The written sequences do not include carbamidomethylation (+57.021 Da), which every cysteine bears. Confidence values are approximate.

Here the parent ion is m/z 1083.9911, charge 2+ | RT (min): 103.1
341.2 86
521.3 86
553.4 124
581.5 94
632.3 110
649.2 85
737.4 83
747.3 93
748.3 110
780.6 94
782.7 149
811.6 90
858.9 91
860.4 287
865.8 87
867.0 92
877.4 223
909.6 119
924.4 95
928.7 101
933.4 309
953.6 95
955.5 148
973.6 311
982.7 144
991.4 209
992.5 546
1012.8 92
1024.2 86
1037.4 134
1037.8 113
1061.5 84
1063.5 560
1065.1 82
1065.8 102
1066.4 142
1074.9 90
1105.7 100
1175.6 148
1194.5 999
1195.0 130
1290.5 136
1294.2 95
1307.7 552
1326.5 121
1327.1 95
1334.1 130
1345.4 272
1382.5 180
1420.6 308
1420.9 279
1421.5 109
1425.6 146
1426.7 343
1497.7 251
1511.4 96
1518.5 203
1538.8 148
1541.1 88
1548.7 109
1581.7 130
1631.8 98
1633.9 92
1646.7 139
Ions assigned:
y5	521.3
y6	649.2
y7	748.3
y8	877.4
y9	992.5
y10	1063.5
y11	1194.5
y12	1307.7
y13	1420.6
y15	1548.7
b7	747.3
b8	860.4
b9	973.6
b11	1175.6
b12	1290.5
b14	1518.5
b15	1646.7
y6-NH3	632.3
y16-H2O	1631.8
b9-H2O	955.5
parent-H2O++	1074.9
Possible sequences:
* LCDETGALLMADEVQTGMGR: very high, 99%
Mods: only the fixed ones; Elemental formula: C87H147N25O33S3; Calculated mass: 2165.9755 Da; Precursor error: -3.6 ppm; Matched intensity: 48%; Bond coverage: 10 of 19; Protein match: acetylornithine transaminase (AB1Y20_000970, A0AB34K9J0); Protein positions: 262-281; Measured neutral mass: 2165.968 Da; Order taken from the database: L1-T5, G6-A7, T16-R20

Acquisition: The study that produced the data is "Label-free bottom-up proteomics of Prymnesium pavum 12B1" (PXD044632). Taxon: Prymnesium parvum. Sample conditions: strain: 12B1; material: lyophilized cell pellet; extract: tryptic peptides (urea/SDS lysate). The sample was digested using trypsin. Fragmentation by CID; spectra measured on Orbitrap Fusion. Fragment tolerance: 0.5 m/z.